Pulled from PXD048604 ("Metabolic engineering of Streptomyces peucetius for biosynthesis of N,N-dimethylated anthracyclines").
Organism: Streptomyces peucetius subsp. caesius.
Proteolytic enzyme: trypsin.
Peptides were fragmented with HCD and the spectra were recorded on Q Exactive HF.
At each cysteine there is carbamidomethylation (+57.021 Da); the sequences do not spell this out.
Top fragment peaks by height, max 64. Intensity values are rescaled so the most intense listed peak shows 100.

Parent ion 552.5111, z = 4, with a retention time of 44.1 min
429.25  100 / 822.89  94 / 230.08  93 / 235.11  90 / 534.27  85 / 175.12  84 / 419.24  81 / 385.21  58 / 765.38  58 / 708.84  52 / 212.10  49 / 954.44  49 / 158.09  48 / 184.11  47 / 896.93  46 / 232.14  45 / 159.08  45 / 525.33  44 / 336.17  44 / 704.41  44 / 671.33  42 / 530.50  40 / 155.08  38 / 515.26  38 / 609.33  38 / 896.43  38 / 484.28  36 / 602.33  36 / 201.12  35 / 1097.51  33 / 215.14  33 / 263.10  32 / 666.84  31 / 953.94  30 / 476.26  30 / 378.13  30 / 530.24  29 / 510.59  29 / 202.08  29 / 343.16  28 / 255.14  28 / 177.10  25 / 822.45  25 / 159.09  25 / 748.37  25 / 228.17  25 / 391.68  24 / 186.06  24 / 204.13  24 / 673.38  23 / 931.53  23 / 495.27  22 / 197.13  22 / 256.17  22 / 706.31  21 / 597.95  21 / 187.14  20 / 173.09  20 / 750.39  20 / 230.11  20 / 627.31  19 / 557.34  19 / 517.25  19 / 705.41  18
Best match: AGTADFDLYRPAEEHDMLR, probability 0.99
Modified residues: none
Share of listed intensity explained: 40%
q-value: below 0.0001
Protein: Acyl-CoA dehydrogenase (OGH68_13950, A0ABY6I660)
Protein's organism: Streptomyces peucetius
Observed mass: 2206.015 Da
Order not fixed by the main ion series: A1-T3, P11-E14, M17-L18
Annotated peaks:
y1	175.12
y3	419.24
y4	534.27
y5	671.33
y5²⁺	336.17
y9	1097.51
y10²⁺	627.31
y11²⁺	708.84
y12²⁺	765.38
y12³⁺	510.59
y13²⁺	822.89
y14²⁺	896.43
y14³⁺	597.95
y15²⁺	953.94
b3	230.11
y1-NH3	158.09
y4-NH3	517.25
y6-H2O²⁺	391.68
b3-H2O	212.10
DFD internal	378.13
y14²⁺ M+1	896.93
y15²⁺ M+1	954.44